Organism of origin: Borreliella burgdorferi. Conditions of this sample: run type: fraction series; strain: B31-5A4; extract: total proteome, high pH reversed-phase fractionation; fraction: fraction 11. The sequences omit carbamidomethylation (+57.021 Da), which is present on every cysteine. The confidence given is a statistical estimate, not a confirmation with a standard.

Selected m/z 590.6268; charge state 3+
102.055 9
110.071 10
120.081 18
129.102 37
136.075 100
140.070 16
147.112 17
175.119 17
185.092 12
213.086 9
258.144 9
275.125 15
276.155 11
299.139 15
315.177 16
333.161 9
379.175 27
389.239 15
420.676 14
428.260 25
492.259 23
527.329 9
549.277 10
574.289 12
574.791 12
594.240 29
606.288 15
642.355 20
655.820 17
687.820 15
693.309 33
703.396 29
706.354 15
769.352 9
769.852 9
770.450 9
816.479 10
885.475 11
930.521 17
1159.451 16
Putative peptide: HHN[Deamidated]GFVM[Oxidation]NLNSILEK
Match confidence: confident
Mods: deamidation on N3 and oxidation on M7; Monoisotopic mass: 1768.8567 Da; Error: +1.1 ppm; Explained intensity: 38%; Precursor neutral mass: 1768.859 Da; Residues the ladder does not order: N3-F5, N10-I12
Peak identities: 102.055 = immonium E, 110.071 = immonium H, 120.081 = immonium F, 129.102 = y1-H2O, 147.112 = y1, 258.144 = y2-H2O, 275.125 = b2, 276.155 = y2, 389.239 = y3, 420.676 = b7^2, 594.240 = b5, 693.309 = b6, 703.396 = y6, 816.479 = y7, 930.521 = y8